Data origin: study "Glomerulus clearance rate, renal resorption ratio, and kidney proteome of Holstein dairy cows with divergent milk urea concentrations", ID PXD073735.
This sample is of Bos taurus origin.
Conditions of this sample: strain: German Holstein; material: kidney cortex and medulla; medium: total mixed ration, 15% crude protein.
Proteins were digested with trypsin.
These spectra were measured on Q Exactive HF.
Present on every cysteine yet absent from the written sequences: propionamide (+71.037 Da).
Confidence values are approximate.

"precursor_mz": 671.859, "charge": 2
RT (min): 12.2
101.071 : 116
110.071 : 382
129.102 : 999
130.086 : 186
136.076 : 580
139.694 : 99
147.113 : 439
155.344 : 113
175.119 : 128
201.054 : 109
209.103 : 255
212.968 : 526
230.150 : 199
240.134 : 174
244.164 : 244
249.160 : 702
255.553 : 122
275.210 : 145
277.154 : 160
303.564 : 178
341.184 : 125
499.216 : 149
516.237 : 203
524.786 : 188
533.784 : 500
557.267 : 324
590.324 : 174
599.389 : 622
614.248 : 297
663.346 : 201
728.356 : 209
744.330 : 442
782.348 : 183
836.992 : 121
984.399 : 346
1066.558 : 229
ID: YLGGTHDPVQKK
Match confidence: fairly high, 90%
Modified residues: none | Share of listed intensity explained: 60% | Bond coverage: 5 of 11 | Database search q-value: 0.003 | Organism: Bos taurus
Ion assignments:
101.071 : 116 = immonium Q
110.071 : 382 = immonium H
129.102 : 999 = y1-H2O
130.086 : 186 = y1-NH3
136.076 : 580 = immonium Y
139.694 : 99 = unassigned
147.113 : 439 = y1
155.344 : 113 = unassigned
175.119 : 128 = unassigned
201.054 : 109 = unassigned
209.103 : 255 = unassigned
212.968 : 526 = unassigned
230.150 : 199 = unassigned
240.134 : 174 = unassigned
244.164 : 244 = unassigned
249.160 : 702 = a2
255.553 : 122 = unassigned
275.210 : 145 = y2
277.154 : 160 = b2
303.564 : 178 = unassigned
341.184 : 125 = unassigned
499.216 : 149 = unassigned
516.237 : 203 = unassigned
524.786 : 188 = y10-H2O++
533.784 : 500 = y10++
557.267 : 324 = unassigned
590.324 : 174 = y11++
599.389 : 622 = y5
614.248 : 297 = unassigned
663.346 : 201 = parent-NH3++
728.356 : 209 = unassigned
744.330 : 442 = b7
782.348 : 183 = unassigned
836.992 : 121 = unassigned
984.399 : 346 = unassigned
1066.558 : 229 = y10